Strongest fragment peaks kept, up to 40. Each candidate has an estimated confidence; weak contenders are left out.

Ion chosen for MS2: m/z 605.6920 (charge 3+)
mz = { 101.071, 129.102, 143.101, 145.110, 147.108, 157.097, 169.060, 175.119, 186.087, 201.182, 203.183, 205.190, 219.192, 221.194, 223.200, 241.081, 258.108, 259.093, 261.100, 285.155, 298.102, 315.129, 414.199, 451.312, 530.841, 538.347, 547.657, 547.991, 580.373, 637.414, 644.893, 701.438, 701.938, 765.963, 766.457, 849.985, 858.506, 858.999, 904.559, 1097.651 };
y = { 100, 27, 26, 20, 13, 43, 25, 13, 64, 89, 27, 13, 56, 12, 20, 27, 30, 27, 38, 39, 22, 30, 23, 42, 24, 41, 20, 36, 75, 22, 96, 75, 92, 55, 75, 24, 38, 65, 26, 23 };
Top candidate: VGQEIEVRPGIVSK[iTRAQ8plex]
Posterior probability: 99%
Next best: none
Theoretical neutral mass: 1814.0569 Da | Precursor error: -1.5 ppm | Share of listed intensity explained: 52% | Backbone bonds with an ion: 10 of 13 | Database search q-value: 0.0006
Assignments:
immonium Q	101.07
a2	129.10
b2	157.10
b3	285.16
int. GQE	315.13
b4	414.20
y1	451.31
y7++	530.84
y2	538.35
y8++	580.37
y3	637.41
y9++	644.89
y10++	701.44
y10++ isotope	701.94
y11++	765.96
y13-NH3++	849.99
y13++	858.51

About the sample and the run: enzyme=trypsin. Measurements were performed with Q Exactive as the instrument.